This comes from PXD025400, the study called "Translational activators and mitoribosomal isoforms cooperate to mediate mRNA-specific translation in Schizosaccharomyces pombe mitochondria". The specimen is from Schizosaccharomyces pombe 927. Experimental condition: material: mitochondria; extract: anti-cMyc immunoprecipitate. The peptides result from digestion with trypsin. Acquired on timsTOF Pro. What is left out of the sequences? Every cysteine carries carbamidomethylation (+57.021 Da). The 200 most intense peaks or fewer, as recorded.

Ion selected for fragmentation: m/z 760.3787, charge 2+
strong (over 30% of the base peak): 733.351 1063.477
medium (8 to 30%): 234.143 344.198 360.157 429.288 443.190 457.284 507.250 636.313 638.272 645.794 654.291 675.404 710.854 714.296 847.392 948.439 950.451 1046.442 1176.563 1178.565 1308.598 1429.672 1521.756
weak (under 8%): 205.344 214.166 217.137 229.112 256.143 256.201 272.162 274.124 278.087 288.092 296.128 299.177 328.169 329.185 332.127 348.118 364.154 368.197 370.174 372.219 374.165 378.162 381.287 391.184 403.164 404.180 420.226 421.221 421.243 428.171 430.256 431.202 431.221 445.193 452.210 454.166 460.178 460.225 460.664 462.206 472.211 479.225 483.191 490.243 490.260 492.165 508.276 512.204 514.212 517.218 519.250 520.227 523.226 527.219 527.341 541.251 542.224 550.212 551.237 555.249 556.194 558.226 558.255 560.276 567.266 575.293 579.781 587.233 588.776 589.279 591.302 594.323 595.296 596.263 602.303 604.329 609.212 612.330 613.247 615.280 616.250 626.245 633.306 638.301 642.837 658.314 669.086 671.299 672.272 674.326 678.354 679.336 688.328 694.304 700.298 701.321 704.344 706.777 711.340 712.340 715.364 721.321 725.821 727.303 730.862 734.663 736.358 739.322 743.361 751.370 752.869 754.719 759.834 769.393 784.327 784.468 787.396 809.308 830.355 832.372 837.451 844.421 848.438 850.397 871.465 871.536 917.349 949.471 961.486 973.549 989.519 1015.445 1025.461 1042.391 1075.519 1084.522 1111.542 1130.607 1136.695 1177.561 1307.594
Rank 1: VIMIDTNPESWSK (prob. 99%)
Chemical formula: C67H106N16O22S
Calculated monoisotopic mass: 1518.7388 Da
Precursor error: +2.6 ppm
Intensity explained: 39%
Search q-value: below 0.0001
Peak identities: 234.143 (y2) | 420.226 (y3) | 507.250 (y4) | 733.351 (y6) | 847.392 (y7) | 948.439 (y8) | 1063.477 (y9) | 1176.563 (y10) | 588.776 (y10++) | 1307.594 (y11) | 654.291 (y11++) | 710.854 (y12++) | 344.198 (b3) | 457.284 (b4) | 787.396 (b7) | 830.355 (y7-NH3) | 1046.442 (y9-NH3) | 523.226 (y9-H2O++) | 579.781 (y10-H2O++) | 645.794 (y11-NH3++) | 769.393 (b7-H2O) | 429.288 (a4) | 751.370 (precursor-H2O++) | 360.157 (int. MID) | 589.279 (y10++ isotope) | 1177.561 (y10 isotope)